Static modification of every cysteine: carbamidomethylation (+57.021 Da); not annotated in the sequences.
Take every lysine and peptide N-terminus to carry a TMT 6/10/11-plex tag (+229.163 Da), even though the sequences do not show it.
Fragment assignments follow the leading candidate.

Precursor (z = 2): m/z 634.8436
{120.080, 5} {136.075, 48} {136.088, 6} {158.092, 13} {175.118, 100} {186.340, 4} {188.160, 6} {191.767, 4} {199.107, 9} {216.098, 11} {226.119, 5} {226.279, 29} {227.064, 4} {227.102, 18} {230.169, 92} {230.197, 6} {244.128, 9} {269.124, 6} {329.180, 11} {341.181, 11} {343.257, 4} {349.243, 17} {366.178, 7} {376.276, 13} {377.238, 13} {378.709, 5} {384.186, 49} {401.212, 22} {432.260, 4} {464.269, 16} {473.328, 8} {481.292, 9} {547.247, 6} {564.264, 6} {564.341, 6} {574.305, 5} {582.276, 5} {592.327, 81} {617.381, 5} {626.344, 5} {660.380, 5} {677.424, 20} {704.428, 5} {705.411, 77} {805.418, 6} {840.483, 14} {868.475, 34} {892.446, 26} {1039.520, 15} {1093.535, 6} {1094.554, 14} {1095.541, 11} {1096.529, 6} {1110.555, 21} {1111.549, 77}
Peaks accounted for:
175.12: y1 +R
401.21: y3 +PE
805.42: y6 +QLY
892.45: y7 +S
377.24: b1 +F
464.27: b2 +S
592.33: b3 +Q
705.41: b4 +L
868.48: b5 +Y
158.09: y1-NH3
384.19: y3-NH3
547.25: y4-NH3
349.24: a1
840.48: a5
199.11: int PE-CO
216.10: int SQ
227.10: int PE
329.18: int SQL
120.08: F immonium
136.08: Y immonium
230.17: cleaved tag
Candidate: FSQLYPER [99%]
PTMs: only the fixed ones | Explained intensity: 66% | Bond coverage: 6 of 7 | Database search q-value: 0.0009 | From protein: Lanosterol synthase (LSS, P48449) | Location: 719-726 | Order not fixed by the main ion series: P6-E7

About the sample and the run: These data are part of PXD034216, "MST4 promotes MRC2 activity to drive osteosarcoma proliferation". Sample: Homo sapiens. Conditions of this sample: strain: SaOS-2; material: osteosarcoma cells; tmt mix: MST4 overexpression and empty vector control, three replicates each. Enzymatic digestion was performed using trypsin. Note that the data were acquired on Orbitrap Fusion with HCD fragmentation.